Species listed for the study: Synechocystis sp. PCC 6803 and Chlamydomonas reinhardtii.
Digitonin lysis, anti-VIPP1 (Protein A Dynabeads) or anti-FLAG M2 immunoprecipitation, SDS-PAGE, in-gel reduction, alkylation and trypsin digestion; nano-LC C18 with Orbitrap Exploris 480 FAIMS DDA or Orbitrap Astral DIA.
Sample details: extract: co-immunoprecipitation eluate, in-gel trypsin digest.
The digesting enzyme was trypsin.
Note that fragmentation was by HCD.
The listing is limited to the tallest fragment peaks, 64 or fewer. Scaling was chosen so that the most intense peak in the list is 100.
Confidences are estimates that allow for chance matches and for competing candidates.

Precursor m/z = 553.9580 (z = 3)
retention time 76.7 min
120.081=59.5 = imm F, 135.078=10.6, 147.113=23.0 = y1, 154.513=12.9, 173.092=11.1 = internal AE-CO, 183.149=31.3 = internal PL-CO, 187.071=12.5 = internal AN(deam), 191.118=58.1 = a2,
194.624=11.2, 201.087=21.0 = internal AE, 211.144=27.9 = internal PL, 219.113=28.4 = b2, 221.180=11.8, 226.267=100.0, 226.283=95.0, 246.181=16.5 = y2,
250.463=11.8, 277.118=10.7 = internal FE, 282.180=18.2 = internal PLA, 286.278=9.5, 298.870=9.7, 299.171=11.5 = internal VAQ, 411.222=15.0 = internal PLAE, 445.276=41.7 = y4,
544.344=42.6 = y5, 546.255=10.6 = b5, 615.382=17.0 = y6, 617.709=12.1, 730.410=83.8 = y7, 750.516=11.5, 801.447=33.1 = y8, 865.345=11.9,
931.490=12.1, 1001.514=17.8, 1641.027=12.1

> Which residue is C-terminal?
Lysine, K.

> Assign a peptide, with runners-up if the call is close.
AFETPLAEAN(deam)AVAQVK (99%)